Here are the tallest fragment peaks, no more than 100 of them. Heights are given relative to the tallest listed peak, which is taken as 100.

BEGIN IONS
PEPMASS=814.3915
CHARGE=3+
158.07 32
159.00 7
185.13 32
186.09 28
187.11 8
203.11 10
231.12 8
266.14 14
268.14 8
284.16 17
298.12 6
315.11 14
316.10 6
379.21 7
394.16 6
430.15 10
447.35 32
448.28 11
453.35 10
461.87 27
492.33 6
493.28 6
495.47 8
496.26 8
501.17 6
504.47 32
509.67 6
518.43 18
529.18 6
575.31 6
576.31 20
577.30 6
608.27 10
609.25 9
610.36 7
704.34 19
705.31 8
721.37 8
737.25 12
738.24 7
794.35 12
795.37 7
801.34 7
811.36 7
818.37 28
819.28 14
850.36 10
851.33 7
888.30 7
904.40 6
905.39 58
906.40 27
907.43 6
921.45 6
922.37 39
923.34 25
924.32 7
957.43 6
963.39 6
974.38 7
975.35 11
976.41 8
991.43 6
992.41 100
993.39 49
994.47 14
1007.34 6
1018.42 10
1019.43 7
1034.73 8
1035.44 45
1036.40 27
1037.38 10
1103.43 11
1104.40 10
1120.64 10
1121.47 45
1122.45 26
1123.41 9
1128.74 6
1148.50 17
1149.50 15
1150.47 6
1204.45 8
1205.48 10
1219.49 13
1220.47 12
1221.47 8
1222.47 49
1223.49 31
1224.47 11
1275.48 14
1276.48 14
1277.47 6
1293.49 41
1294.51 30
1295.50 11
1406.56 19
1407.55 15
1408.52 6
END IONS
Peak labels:
185.13 → y1 +R(+10)
284.16 → y2 +V
447.35 → y3 +Y
576.31 → y4 +E
704.34 → y5 +Q
818.37 → y6 +N
905.39 → y7 +S
453.35 → y7^2
992.41 → y8 +S
1121.47 → y9 +E
1222.47 → y10 +T
1293.49 → y11 +A
1406.56 → y12 +L
957.43 → y16^2
315.11 → b3 +NAE
430.15 → b4 +D
529.18 → b5 +V
794.35 → b7 +QH
922.37 → b8 +Q
461.87 → b8^2
1035.44 → b9 +I
518.43 → b9^2
1148.50 → b10 +L
1219.49 → b11 +A
266.14 → y2-18
801.34 → y6-17
888.30 → y7-17
974.38 → y8-18
1103.43 → y9-18
1205.48 → y10-17
298.12 → b3-17
904.40 → b8-18
1018.42 → b9-17
158.07 → a2
501.17 → a5
448.28 → y3 M+1
577.30 → y4 M+1
705.31 → y5 M+1
795.37 → b7 M+1
819.28 → y6 M+1
906.40 → y7 M+1
923.34 → b8 M+1
993.39 → y8 M+1
1019.43 → b9-17 M+1
1036.40 → b9 M+1
1122.45 → y9 M+1
1149.50 → b10 M+1
1220.47 → b11 M+1
1223.49 → y10 M+1
1294.51 → y11 M+1
1407.55 → y12 M+1
Likeliest peptide: NAEDVQHQILATESSNQEYVR(+10)
Match probability: 0.99
Modifications: a heavy SILAC label on R21
Formula: C95[13C]6H159N27[15N]4O39
Bond coverage: 17 of 20
Protein match: Hyaluronan mediated motility receptor (HMMR, O75330)
Location: 490-510
Organism: Homo sapiens
Neutral mass: 2440.153 Da

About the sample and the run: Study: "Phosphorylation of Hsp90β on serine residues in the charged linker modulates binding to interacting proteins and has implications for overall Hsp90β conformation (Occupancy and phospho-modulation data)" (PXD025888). Species of origin: Homo sapiens. Human Hsp90β phosphorylation at two linker serines was measured in cultured cell lines by targeted mass spectrometry, and compared across stresses, drugs and cellular compartments. Wild type and a non-phosphorylatable double alanine mutant were also compared for interacting proteins. Data were collected on Orbitrap Fusion. Low-resolution MS/MS; allow 0.5 m/z on fragment masses.